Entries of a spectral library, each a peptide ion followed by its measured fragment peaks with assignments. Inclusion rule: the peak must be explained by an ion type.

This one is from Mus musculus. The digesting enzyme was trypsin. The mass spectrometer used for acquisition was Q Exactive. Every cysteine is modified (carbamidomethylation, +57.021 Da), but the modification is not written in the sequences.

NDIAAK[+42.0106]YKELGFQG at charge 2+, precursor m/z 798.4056
101.071 11 immonium Q
120.081 39 immonium F
126.091 24 immonium K(ac)-NH3
186.087 40 y2-H2O
187.071 37 y2-NH3
202.082 17 a2
204.098 38 y2
230.077 100 b2
242.149 11 internal AK[+42.0106]
276.134 12 internal FQ
292.165 7 internal YK
313.186 23 internal AAK[+42.0106]
315.165 16 a3
325.150 7 b3-H2O
326.134 9 b3-NH3
333.154 7 y3-H2O
343.160 92 b3
397.171 7 b4-NH3
405.212 6 internal AK[+42.0106]Y
414.197 21 b4
462.270 6 internal K[+42.0106]YK
476.249 7 internal AAK[+42.0106]Y
485.235 8 b5
591.312 11 internal K[+42.0106]YKE
638.313 10 b6-NH3
655.340 14 b6
778.407 27 y7
941.468 36 y8
1075.540 18 b9
1111.577 23 y9
1182.609 23 y10
1188.621 12 b10
1245.644 12 b11
1253.655 35 y11
Conf.: confident

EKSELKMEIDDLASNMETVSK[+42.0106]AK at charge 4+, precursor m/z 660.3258
102.055 22 a1
104.053 47 immonium M
126.091 21 immonium K(ac)-NH3
129.102 100 y1-H2O
147.113 17 y1
185.128 5 internal LA
200.139 5 y2-H2O
201.123 14 y2-NH3
202.082 17 internal SN
218.149 23 y2
229.118 6 internal ID
240.134 50 b2-H2O
258.144 8 b2
261.090 17 internal ME
344.144 14 internal IDD
371.226 5 y3-NH3
415.181 5 internal DDLA
458.260 5 y4-NH3
544.783 5 b9^2
569.292 7 b5-H2O
574.354 20 y5
650.808 34 b11-H2O^2
675.403 54 y6
786.431 9 y7-H2O
786.879 5 b14-NH3^2
804.442 29 y7
975.478 8 b8
1318.618 98 b11
1431.699 43 b12
1502.738 49 b13
1685.792 43 b15-H2O
1703.813 40 b15
Conf.: confident

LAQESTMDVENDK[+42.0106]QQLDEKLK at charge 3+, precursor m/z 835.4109
101.071 66 immonium Q
126.091 29 immonium K(ac)-NH3
129.102 32 y1-H2O
130.086 15 y1-NH3
147.113 24 y1
157.133 71 a2
185.128 35 b2
200.103 26 internal AQ
230.114 9 internal QE-CO
240.097 9 internal QE-H2O
247.075 7 internal MD
258.108 35 internal QE
260.196 33 y2
313.187 40 b3
329.144 8 internal AQE
345.141 7 internal QES
348.122 19 internal TMD
388.290 9 y3
435.154 15 internal STMD
442.229 9 b4
517.332 41 y4
586.338 9 y9^2
632.362 39 y5
700.874 9 y11^2
745.445 31 y6
873.506 33 y7
984.540 18 y8-NH3
1001.562 37 y8
1023.002 8 y17-H2O^2
1032.001 7 y17^2
1171.670 32 y9
1400.730 54 y11
1529.777 83 y12
1628.842 58 y13
1743.875 69 y14
1874.913 82 y15
2062.994 100 y17
2174.019 42 y18-H2O
2192.030 77 y18
2302.088 22 y19-H2O
2303.064 52 y19-NH3
Conf.: confident

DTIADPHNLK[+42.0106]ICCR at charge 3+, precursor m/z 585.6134
110.071 12 immonium H
185.128 2 internal IA
189.086 21 a2
199.071 3 b2-H2O
207.123 2 internal PH-CO
217.081 15 b2
235.118 24 internal PH
312.155 9 b3-H2O
330.165 3 b3
335.148 2 y2
349.161 3 internal PHN
495.181 4 y3
608.264 11 y4
611.799 2 y9-NH3^2
632.352 4 internal PHNLK[+42.0106]
713.340 4 y11^2
769.882 8 y12^2
778.368 12 y5
891.456 21 y6
1005.494 54 y7
1142.559 34 y8
1239.606 100 y9
Conf.: confident